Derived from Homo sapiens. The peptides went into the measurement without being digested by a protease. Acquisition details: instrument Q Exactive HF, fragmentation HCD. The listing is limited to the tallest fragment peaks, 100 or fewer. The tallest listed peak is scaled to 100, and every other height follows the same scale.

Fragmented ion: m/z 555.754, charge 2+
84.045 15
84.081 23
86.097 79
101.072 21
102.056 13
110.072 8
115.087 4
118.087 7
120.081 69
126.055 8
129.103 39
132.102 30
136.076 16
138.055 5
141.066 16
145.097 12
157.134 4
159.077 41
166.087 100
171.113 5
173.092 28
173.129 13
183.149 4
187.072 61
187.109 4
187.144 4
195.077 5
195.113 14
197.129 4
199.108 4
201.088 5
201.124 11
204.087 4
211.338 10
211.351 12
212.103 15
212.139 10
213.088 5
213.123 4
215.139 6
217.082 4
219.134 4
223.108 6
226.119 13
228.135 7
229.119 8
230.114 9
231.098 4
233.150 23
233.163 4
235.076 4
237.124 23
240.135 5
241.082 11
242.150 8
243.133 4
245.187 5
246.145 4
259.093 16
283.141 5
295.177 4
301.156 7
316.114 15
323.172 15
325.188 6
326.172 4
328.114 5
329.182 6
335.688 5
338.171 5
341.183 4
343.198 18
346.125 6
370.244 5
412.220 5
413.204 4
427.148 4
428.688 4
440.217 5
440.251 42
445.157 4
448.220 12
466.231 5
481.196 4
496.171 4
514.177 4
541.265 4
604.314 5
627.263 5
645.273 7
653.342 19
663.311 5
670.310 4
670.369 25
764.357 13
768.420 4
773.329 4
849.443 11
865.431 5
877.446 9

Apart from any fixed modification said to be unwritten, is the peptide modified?
Modifications to report: none.

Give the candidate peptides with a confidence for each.
GEEESLQTAF (99%)

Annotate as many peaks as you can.
166.087 is y1+, 86.097 is immonium L/I, 120.081 is immonium F, 187.072 is b2+, 159.077 is a2+, 237.124 is y2+, 101.072 is immonium Q, 343.198 is int LQT, 84.045 is immonium E-H2O, 316.114 is b3+, 102.056 is immonium E, 448.220 is y4-H2O+, 645.273 is b6+, 325.188 is int LQT-H2O, 346.125 is int EES, 329.182 is int SLQ, 338.171 is y3+, 466.231 is y4+, 627.263 is b6-H2O+, 328.114 is int EES-H2O, 773.329 is b7+, 514.177 is b5-H2O+, 445.157 is b4+, 427.148 is b4-H2O+

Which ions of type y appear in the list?
y1, y2, y3 and y4.

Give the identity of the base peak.
The signal at m/z 166.087 is annotated y1+: the last residue (F), charge 1+.

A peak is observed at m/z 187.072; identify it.
The signal at m/z 187.072 is annotated b2+: the first 2 residues (GE), charge 1+.

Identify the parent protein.
Oxidative stress-responsive serine-rich protein 1 (OSER1, Q9NX31), residues 8 to 17.